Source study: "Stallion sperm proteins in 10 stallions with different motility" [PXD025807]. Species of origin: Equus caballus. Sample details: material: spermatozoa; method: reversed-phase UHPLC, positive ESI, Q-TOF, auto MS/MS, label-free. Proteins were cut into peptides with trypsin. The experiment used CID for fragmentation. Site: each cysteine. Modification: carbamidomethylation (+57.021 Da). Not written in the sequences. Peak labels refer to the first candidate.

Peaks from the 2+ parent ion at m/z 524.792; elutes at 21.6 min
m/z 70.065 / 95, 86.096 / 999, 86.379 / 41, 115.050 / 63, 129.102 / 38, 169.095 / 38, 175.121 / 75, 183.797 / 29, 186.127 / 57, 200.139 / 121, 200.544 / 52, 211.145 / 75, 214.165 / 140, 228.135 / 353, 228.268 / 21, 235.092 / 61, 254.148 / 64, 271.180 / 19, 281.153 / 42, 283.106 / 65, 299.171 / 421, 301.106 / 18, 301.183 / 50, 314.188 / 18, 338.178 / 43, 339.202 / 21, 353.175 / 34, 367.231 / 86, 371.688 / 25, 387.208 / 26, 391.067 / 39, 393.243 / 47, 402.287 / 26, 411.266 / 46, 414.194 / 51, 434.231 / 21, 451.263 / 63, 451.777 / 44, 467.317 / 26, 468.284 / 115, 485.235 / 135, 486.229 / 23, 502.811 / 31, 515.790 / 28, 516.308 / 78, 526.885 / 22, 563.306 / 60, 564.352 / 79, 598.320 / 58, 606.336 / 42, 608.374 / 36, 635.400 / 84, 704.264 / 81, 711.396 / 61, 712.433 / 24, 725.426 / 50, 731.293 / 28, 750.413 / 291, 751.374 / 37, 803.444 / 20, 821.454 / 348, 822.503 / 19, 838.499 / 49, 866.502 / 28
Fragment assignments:
imm. L/I	86.10
b2	115.05
y1	175.12
a3	200.14
b3	228.14
b4	299.17
y2	338.18
b5	414.19
y3-NH3	434.23
y3	451.26
b6	485.24
prec-H2O++	515.79
y4	564.35
b7	598.32
b8	711.40
y6	750.41
y7-H2O	803.44
y7	821.45
Ranking:
* GGIADALLYR - confident
Mods: none | Molecular formula: C47H77N13O14 | Theoretical neutral mass: 1047.5713 Da | Share of listed intensity explained: 60% | Bond coverage: 8 of 9 | Organism: Equus caballus